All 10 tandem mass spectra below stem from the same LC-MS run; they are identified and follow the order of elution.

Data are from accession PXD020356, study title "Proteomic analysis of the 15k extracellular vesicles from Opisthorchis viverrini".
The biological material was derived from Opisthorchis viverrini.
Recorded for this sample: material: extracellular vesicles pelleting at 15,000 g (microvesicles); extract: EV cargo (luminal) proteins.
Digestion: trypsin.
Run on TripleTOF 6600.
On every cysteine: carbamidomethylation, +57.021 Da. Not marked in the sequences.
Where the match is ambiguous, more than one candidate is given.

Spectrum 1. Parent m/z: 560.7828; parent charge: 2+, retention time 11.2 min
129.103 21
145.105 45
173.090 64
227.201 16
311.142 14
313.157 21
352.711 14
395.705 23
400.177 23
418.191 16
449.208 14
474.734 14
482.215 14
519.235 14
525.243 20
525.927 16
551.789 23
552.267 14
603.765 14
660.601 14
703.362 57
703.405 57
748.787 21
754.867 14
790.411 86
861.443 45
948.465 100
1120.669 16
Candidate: TASASPSVGSTR
Assignment confidence: 0.90
Other contenders: n/a
Explained intensity: 57%; Precursor neutral mass: 1119.551 Da
Fragment ions: 173.09 [b_2], 395.71 [y_8^2], 400.18 [b_5-H2O], 418.19 [b_5], 474.73 [y_10^2], 551.79 [p-H2O^2], 552.27 [p-NH3^2], 703.36 [y_7], 790.41 [y_8], 861.44 [y_9], 948.47 [y_10]

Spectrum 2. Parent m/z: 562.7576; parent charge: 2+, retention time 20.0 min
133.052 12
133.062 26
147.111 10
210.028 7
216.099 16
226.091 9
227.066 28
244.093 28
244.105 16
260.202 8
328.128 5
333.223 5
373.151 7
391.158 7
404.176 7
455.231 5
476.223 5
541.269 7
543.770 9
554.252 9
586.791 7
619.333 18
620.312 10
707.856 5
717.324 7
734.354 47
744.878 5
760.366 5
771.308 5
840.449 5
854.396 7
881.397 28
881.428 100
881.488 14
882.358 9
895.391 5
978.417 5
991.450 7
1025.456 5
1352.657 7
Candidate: DQFDTEELK
Assignment confidence: 0.99
Other contenders: n/a
Explained intensity: 55%; Precursor neutral mass: 1123.501 Da
Fragment ions: 147.11 [y_1], 216.10 [a_2], 227.07 [b_2-NH3], 244.09 [b_2], 260.20 [y_2], 373.15 [b_3-H2O], 391.16 [b_3], 554.25 [p-NH3^2], 619.33 [y_5], 717.32 [y_6-NH3], 734.35 [y_6], 881.43 [y_7], 978.42 [b_8]

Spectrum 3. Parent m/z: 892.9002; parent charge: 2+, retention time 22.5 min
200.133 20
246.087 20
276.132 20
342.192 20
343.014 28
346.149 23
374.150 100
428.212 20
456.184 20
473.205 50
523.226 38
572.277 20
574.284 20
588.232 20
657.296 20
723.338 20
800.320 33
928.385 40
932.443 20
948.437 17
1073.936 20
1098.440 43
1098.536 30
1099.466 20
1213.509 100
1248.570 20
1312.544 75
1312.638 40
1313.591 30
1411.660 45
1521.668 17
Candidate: MNQVVDGLQNYM[Oxidation]NDK
Assignment confidence: 0.90
Other contenders: n/a
Explained intensity: 44%; Precursor neutral mass: 1783.786 Da
Fragment ions: 246.09 [b_2], 346.15 [a_3], 374.15 [b_3], 456.18 [b_4-NH3], 523.23 [y_4], 572.28 [b_5], 800.32 [y_6], 928.39 [y_7], 1213.51 [y_10], 1411.66 [y_12]

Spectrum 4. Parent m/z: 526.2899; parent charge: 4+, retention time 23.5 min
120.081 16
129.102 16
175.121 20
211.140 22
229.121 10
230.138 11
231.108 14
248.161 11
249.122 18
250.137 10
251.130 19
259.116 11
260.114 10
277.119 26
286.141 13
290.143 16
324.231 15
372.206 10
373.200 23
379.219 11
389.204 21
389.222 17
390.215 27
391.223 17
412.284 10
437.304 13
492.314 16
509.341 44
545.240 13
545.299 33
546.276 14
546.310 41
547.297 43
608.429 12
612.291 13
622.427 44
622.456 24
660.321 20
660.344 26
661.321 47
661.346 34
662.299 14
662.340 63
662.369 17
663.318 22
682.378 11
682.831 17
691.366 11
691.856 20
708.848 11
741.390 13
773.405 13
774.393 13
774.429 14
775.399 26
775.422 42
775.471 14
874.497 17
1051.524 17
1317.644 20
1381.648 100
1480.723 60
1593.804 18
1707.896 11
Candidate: GKPIILVGTM[Oxidation]SDLREEVTK
Assignment confidence: 0.90
Other contenders: n/a
Explained intensity: 28%; Protein: Ras family protein (T265_15799, A0A074YVY0); Organism: Opisthorchis viverrini; Precursor neutral mass: 2101.130 Da
Fragment ions: 129.10 [y_1-H2O], 248.16 [y_2], 372.21 [y_6-H2O^2], 492.31 [b_5-NH3], 509.34 [b_5], 612.29 [y_10^2], 622.43 [b_6], 662.37 [b_13-H2O^2], 682.38 [y_18^3], 682.83 [y_12-NH3^2], 874.50 [y_7], 1381.65 [y_12], 1480.72 [y_13], 1593.80 [y_14]

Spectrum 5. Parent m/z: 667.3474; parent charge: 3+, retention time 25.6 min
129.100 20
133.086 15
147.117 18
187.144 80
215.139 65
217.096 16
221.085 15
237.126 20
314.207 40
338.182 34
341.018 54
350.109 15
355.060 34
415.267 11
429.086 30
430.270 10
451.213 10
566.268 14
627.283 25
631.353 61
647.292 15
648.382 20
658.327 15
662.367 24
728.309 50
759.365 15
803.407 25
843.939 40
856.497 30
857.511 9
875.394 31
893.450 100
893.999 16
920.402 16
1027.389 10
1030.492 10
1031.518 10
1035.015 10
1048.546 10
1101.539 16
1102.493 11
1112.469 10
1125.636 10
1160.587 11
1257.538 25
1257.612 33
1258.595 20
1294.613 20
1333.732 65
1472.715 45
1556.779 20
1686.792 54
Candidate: TLVLTSKPGEVFTSSDYR
Assignment confidence: 0.90
Other contenders: n/a
Explained intensity: 35%; Protein: Uncharacterized protein (T265_03526, A0A074ZVL8); Organism: Opisthorchis viverrini; Precursor neutral mass: 1999.020 Da
Fragment ions: 187.14 [a_2], 215.14 [b_2], 314.21 [b_3], 338.18 [y_2], 627.28 [y_5], 728.31 [y_6], 875.39 [y_7], 893.45 [y_16^2], 1125.64 [b_11], 1472.72 [y_13]

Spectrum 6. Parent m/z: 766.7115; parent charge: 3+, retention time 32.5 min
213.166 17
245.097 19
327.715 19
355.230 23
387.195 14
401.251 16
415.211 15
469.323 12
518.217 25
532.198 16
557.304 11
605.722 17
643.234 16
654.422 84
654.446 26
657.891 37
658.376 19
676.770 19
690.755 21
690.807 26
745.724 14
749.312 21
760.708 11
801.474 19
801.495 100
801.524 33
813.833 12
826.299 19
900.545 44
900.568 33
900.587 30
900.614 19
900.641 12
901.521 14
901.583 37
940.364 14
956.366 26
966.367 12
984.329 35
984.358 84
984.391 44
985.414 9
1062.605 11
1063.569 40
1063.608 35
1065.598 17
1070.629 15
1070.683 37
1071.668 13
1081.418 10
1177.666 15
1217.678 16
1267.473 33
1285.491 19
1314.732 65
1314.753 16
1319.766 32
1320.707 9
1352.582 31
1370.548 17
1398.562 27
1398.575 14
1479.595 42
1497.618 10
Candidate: RYGECCGTPM[Oxidation]GIVFPGLVLR
Assignment confidence: 0.90
Other contenders: n/a
Explained intensity: 46%; Precursor neutral mass: 2297.113 Da
Fragment ions: 245.10 [internal PM[Oxidation]], 327.72 [y_6^2], 401.25 [y_7^2], 532.20 [b_9-H2O^2], 605.72 [b_10-H2O^2], 643.23 [b_11^2], 654.42 [y_6], 657.89 [y_12^2], 749.31 [b_13^2], 760.71 [p-H2O^3], 801.50 [y_7], 813.83 [b_14-H2O^2], 826.30 [b_6], 900.57 [y_8], 956.37 [a_8], 966.37 [b_8-H2O], 984.36 [b_8], 1070.68 [y_10], 1081.42 [b_9], 1267.47 [b_11-H2O], 1285.49 [b_11], 1314.75 [y_12], 1398.56 [b_12], 1479.60 [b_13-H2O], 1497.62 [b_13]

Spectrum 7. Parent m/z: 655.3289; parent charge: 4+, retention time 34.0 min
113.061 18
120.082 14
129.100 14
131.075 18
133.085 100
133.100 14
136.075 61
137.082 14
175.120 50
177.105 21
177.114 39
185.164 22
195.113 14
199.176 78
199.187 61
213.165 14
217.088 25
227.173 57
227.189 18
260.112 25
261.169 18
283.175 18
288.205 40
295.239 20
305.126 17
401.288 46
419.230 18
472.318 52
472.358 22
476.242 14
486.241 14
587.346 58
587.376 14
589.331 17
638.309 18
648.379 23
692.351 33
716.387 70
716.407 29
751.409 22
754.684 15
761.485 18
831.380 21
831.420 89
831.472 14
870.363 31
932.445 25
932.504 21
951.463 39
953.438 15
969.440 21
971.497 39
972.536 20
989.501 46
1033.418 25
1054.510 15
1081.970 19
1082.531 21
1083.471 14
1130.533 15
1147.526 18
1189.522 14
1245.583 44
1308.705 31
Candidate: LLLVCQLHEAMYGTGTDEDALIR
Assignment confidence: 0.99
Other contenders: n/a
Explained intensity: 38%; Precursor neutral mass: 2617.286 Da
Fragment ions: 136.08 [imm Y], 175.12 [y_1], 227.17 [b_2], 288.21 [y_2], 401.29 [y_3], 472.32 [y_4], 486.24 [y_9-H2O^2], 587.35 [y_5], 589.33 [b_10^2], 716.39 [y_6], 831.42 [y_7], 971.50 [y_9-H2O], 989.50 [y_9], 1081.97 [y_19-NH3^2], 1130.53 [y_11-NH3], 1308.71 [b_11]

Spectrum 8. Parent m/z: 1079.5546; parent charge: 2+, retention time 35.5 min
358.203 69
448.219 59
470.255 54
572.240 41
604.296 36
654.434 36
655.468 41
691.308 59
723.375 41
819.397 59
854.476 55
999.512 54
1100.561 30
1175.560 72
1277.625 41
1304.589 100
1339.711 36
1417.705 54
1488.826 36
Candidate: LLDQLSALEENIQSGVESGR
Assignment confidence: 0.90
Other contenders: n/a
Explained intensity: 48%; Precursor neutral mass: 2157.095 Da
Fragment ions: 448.22 [y_4], 470.26 [b_4], 604.30 [y_6], 819.40 [y_8], 1175.56 [y_11], 1304.59 [y_12], 1339.71 [b_12], 1417.71 [y_13]

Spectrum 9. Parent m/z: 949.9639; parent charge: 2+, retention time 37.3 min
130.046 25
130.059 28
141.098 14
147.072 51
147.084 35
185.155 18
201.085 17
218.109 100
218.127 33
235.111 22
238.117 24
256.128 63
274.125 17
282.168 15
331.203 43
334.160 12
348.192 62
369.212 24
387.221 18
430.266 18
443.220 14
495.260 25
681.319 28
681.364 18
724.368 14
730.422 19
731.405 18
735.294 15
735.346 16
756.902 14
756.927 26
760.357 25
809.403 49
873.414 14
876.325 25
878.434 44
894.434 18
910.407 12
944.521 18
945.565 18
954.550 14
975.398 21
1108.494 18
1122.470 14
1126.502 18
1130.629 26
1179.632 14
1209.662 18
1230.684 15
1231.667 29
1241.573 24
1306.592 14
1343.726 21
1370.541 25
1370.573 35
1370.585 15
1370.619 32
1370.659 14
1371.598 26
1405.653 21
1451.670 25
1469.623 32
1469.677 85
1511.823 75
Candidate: AYLFWQTSEDEVVLAQ
Assignment confidence: 0.99
Other contenders: n/a
Explained intensity: 29%; Protein: EF-hand domain-containing protein (T265_14591, A0A074Z8Z8); Organism: Opisthorchis viverrini; Precursor neutral mass: 1897.913 Da
Fragment ions: 201.09 [y_2-NH3], 218.11 [y_2], 235.11 [b_2], 331.20 [y_3], 348.19 [b_3], 430.27 [y_4], 495.26 [b_4], 809.40 [b_6], 1108.49 [b_9-H2O], 1126.50 [b_9], 1370.59 [b_11], 1451.67 [b_12-H2O], 1469.68 [b_12]

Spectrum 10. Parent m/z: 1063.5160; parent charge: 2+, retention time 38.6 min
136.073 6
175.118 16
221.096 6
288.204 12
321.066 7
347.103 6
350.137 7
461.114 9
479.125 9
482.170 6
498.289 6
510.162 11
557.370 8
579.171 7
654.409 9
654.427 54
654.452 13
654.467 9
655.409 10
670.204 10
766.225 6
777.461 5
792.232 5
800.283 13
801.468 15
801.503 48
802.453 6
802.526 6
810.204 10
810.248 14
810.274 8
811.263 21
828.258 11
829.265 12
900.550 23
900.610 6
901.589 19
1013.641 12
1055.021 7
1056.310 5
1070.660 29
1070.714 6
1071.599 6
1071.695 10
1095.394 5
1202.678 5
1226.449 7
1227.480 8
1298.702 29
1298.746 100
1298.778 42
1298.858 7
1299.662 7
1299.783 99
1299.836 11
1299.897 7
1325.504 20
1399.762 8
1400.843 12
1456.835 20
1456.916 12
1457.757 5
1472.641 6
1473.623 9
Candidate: YGECCGTPMGIVFPGLVLR
Assignment confidence: 0.99
Other contenders: n/a
Explained intensity: 40%; Precursor neutral mass: 2125.017 Da
Fragment ions: 136.07 [imm Y], 175.12 [y_1], 221.10 [b_2], 288.20 [y_2], 347.10 [internal GEC], 350.14 [b_3], 482.17 [a_4], 510.16 [b_4], 557.37 [y_5], 654.43 [y_6], 670.20 [b_5], 801.50 [y_7], 810.25 [b_7-H2O], 828.26 [b_7], 900.55 [y_8], 1013.64 [y_9], 1055.02 [p-NH3^2], 1070.66 [y_10], 1226.45 [b_11], 1298.78 [y_12], 1325.50 [b_12], 1456.84 [y_14]